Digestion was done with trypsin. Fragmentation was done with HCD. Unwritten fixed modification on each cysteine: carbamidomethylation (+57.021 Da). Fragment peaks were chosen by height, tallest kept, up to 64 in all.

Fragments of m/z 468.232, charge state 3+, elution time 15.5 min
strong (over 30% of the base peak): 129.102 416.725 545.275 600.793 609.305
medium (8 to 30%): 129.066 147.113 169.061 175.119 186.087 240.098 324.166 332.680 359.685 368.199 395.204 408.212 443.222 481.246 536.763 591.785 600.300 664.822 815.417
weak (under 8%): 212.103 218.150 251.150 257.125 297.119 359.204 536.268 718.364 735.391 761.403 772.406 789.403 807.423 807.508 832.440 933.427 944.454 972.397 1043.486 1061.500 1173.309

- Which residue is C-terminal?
  R, arginine.

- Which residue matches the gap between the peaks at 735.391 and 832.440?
  Difference 97.049, in line with proline (P) (residue mass 97.053).

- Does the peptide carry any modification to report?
  No, there is none to report.

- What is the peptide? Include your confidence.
  #1 GQQQEPGRYPSR (prob. 99%)

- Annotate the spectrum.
  b2-NH3 169.061
y1 175.119
b2 186.087
int. QQ 257.125
b3-NH3 297.119
y3 359.204
y6-NH3^2+ 359.685
y6^2+ 368.199
y7-NH3^2+ 408.212
y7^2+ 416.725
y8^2+ 481.246
y9-H2O^2+ 536.268
y9-NH3^2+ 536.763
y9^2+ 545.275
y10-H2O^2+ 600.300
y10-NH3^2+ 600.793
y10^2+ 609.305
y11-NH3^2+ 664.822
y6-NH3 718.364
y6 735.391
y7-NH3 815.417
y7 832.440
y8-NH3 944.454

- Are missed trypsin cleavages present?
  1, namely after R8.

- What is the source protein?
  Bromodomain adjacent to zinc finger domain protein 1A (BAZ1A, Q9NRL2), residues 1286 to 1297.